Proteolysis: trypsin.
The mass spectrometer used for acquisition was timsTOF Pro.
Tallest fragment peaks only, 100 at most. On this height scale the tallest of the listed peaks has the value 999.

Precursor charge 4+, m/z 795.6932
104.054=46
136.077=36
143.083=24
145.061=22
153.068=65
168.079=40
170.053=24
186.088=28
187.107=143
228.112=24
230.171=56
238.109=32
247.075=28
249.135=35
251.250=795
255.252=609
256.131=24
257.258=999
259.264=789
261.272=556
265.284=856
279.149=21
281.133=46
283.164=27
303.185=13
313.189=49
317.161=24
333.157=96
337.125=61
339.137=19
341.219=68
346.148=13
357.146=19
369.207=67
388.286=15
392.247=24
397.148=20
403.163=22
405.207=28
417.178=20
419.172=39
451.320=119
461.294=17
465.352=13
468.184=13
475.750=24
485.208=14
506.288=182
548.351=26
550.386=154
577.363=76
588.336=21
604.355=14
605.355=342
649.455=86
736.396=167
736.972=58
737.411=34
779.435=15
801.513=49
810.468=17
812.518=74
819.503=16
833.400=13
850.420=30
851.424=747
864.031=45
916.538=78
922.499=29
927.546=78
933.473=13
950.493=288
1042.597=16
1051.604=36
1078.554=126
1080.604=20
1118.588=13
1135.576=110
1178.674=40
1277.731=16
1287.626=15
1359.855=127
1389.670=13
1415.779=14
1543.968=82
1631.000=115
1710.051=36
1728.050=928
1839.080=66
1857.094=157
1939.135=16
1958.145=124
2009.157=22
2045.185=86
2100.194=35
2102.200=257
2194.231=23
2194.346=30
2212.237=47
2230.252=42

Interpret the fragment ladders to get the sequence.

The precursor m/z of 795.6932 at charge 4+ translates to a neutral mass of 3178.744 Da.

The y series goes from the C-terminus, and its starting value is water plus a proton (19.018):
y1 451.320: +432.302 = K(+304.21)
y2 550.386: +99.066 = V
y3 649.455: +99.069 = V
y4 812.518: +163.063 = Y
y5 927.546: +115.028 = D
y6 1359.855: +432.309 = K(+304.21)
y8 1543.968: +184.113 = a gap (could be A + L/I, in either order)
y9 1631.000: +87.032 = S
y10 1728.050: +97.050 = P
y11 1857.094: +129.044 = E
y12 1958.145: +101.051 = T
y13 2045.185: +87.040 = S
y14 2102.200: +57.015 = G
y15 2230.252: +128.052 = Q
The last y ion falls 949.50 short of MH+, which corresponds to an open gap

The b-ion series, read from the N-terminus, with a start of 1.007 (one proton):
b1 392.247: +391.240 = S with the terminal +304.21
b2 506.288: +114.041 = N
b3 605.355: +99.067 = V
b4 736.396: +131.041 = M
b5 851.424: +115.028 = D
b6 950.493: +99.069 = V
b7 1078.554: +128.061 = Q
b8 1135.576: +57.022 = G

Sequence with mass gaps: (+304.21)-SNVMDVQGSTEPS[184.113]K(+304.21)DYVVK(+304.21).

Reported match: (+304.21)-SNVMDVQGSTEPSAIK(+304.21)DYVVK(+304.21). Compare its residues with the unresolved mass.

The gap of 184.113 is AI, calculated 184.121.
Peptide mass: 3178.737 Da (calculated).

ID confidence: almost certain
Marked peaks: 1728.05 y10+, 851.42 b5+, 605.36 b3+, 950.49 b6+, 2102.20 y14+, 506.29 b2+, 736.40 b4+, 1857.09 y11+, 550.39 y2+, 1359.86 y6+, 1078.55 b7+, 1958.15 y12+, 451.32 y1+, 1631.00 y9+, 1135.58 b8+, 2045.19 y13+, 649.46 y3+, 1543.97 y8+, 927.55 y5+, 916.54 internal PSAIK(+304.21)D, 577.36 a3+, 812.52 y4+, 1839.08 y11-H2O+, 736.97 y7++, 801.51 internal PSAIK(+304.21), 2212.24 y15-H2O+, 104.05 imm M, 2230.25 y15+, 1710.05 y10-H2O+, 136.08 imm Y, 1051.60 y14++, 922.50 a6+, 247.08 internal MD, 186.09 internal QG, 256.13 internal PSA, 392.25 b1+, 145.06 internal GS, 588.34 b3-NH3+, 810.47 internal K(+304.21)DYV, 1042.60 y14-H2O++, 933.47 b6-NH3+, 1118.59 b16-NH3++